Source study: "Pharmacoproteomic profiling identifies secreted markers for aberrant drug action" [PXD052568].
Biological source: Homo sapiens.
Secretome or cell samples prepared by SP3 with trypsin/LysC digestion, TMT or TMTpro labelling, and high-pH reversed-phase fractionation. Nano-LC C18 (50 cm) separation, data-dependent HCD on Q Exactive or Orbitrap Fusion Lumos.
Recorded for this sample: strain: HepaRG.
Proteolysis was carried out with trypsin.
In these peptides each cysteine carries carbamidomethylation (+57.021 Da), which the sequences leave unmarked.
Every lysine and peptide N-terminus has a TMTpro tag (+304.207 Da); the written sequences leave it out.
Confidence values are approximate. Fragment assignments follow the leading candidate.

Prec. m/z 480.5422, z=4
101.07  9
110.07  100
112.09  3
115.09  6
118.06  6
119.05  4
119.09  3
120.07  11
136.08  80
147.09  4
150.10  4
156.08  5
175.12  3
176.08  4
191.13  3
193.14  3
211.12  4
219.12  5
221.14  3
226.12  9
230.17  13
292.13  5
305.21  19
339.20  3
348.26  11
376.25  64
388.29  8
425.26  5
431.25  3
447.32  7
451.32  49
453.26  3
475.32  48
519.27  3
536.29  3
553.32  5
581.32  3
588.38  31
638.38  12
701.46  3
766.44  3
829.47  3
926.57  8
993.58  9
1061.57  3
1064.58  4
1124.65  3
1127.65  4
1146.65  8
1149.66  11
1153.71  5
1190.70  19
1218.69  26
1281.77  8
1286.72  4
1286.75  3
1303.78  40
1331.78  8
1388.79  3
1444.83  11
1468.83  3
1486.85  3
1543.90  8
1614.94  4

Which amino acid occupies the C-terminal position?
It is lysine (K).

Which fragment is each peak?
imm H 110.07, imm Y 136.08, b1 376.25, y1 451.32, b2 475.32, a9 1303.78, y2 588.38, b8 1218.69, intact tag 305.21, a8 1190.70, b3 638.38, a1 348.26, y9 1444.83, b6 993.58, internal PQ 226.12, imm Q 101.07, b9 1331.78, y8 1281.77, y10 1543.90, y5 926.57, a2 447.32, internal YQ 292.13, y7 1153.71, internal YQAR 519.27, internal QARP 453.26, b4 766.44, internal PQL 339.20, y3 701.46, imm R-17 112.09, b10 1468.83

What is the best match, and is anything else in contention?
AVYQARPQLHK [very high]

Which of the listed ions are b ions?
b1, b2, b3, b4, b6, b8, b9 and b10.

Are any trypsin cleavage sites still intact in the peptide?
No site was missed.

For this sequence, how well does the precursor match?
Error in ppm: -0.1 (calculated m/z 480.5422).